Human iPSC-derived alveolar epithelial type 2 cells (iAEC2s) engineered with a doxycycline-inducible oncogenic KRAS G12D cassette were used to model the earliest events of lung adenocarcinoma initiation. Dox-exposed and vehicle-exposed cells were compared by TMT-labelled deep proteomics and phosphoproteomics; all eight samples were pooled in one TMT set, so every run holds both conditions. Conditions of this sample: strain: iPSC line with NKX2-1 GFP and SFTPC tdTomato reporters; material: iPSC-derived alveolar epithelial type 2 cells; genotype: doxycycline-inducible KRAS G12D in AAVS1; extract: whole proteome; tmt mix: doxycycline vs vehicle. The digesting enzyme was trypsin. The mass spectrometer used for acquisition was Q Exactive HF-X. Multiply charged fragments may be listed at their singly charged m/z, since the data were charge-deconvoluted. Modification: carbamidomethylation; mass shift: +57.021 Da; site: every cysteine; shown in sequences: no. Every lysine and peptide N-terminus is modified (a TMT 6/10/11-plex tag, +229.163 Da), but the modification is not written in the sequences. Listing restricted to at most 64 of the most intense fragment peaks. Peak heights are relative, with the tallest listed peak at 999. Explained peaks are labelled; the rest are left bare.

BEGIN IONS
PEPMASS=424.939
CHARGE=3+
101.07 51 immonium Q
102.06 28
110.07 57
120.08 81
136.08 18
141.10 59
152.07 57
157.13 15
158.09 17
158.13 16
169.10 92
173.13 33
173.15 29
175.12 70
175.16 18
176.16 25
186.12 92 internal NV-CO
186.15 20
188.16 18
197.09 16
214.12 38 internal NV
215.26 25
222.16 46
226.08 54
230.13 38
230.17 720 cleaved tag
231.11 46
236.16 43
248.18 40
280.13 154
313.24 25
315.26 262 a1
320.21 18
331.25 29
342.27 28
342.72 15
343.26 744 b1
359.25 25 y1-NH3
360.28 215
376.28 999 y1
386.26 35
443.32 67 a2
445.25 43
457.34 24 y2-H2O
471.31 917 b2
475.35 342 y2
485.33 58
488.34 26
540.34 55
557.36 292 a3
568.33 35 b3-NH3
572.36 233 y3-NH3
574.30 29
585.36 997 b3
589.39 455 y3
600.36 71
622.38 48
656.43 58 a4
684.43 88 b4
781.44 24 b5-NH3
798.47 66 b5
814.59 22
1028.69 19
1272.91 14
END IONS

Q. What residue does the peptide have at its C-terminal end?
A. Lysine, written K.

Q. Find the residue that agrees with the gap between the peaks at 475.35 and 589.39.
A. The two peaks differ by 114.04; this matches asparagine (N), residue mass 114.04.

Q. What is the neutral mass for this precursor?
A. 1271.795 Da = 3 × (m/z − 1.00728).

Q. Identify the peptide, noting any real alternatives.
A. IQNVNVK (99%)

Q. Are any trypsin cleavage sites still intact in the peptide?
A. None present.

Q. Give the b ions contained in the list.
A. b1, b2, b3, b4 and b5.

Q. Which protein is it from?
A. Protein ELYS (AHCTF1, Q8WYP5), residues 1746 to 1752.

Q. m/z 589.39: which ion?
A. Peak at m/z 589.39, assigned y3: the last 3 residues (NVK), charge 1+.